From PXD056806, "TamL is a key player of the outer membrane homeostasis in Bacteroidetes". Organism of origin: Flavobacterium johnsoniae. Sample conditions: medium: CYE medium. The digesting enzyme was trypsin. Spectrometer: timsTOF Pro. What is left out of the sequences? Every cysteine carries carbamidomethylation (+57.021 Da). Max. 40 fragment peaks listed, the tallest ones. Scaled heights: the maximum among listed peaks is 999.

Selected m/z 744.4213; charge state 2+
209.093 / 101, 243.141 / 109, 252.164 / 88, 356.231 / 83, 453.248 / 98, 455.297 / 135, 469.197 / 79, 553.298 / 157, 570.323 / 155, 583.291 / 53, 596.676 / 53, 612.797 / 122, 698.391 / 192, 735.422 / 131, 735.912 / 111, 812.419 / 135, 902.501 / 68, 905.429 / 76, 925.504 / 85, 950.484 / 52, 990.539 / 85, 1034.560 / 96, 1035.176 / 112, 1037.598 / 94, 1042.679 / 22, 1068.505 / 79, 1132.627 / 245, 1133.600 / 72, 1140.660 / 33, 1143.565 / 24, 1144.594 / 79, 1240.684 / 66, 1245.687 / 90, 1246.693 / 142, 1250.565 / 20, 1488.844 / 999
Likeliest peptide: NKIVNENLITTTK
Reliability: 0.99
Modified residues: none; Molecular formula: C64H114N18O22; Calculated mass: 1486.8355 Da; Error: -5.0 ppm; Explained intensity: 37%; Bonds covered: 8 of 12; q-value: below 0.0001; Observed mass: 1486.828 Da
Assigned peaks: {"1132.63": "y10", "1245.69": "y11", "243.14": "b2", "356.23": "b3", "455.30": "b4", "698.39": "b6", "812.42": "b7", "925.50": "b8", "570.32": "b10²⁺", "1240.68": "b11", "902.50": "y8-NH3", "735.42": "precursor-H2O²⁺", "735.91": "precursor-NH3²⁺"}